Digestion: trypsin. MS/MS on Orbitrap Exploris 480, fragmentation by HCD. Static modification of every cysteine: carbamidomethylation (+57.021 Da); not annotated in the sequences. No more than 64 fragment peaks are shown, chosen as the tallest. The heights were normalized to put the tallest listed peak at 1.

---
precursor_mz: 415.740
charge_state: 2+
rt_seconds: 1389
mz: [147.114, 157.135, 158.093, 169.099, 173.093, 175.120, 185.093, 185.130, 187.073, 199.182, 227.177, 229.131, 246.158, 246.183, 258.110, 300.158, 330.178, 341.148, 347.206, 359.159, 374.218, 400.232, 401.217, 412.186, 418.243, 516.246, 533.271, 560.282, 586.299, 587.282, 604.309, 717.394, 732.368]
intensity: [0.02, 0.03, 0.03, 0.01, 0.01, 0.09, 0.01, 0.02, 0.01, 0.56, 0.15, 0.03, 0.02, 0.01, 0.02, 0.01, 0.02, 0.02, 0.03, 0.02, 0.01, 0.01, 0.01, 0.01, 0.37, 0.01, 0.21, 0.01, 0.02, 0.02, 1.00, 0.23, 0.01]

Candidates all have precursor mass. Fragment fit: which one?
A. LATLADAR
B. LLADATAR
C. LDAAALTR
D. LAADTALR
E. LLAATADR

LLADATAR, labeled B.

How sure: very strong
Ions assigned: y6 at 604.309, a2 at 199.182, y4 at 418.243, y7 at 717.394, y5 at 533.271, b2 at 227.177, y1 at 175.120, y3 at 347.206, y1-NH3 at 158.093, internal LA-CO at 157.135, y2-NH3 at 229.131, y3-NH3 at 330.178, y2 at 246.158, internal ADA at 258.110, internal LA at 185.130, y6-NH3 at 587.282, y6-H2O at 586.299, internal ADAT at 359.159, internal AD at 187.073, internal AT at 173.093, internal LAD at 300.158, y4-H2O at 400.232, y5-NH3 at 516.246, y4-NH3 at 401.217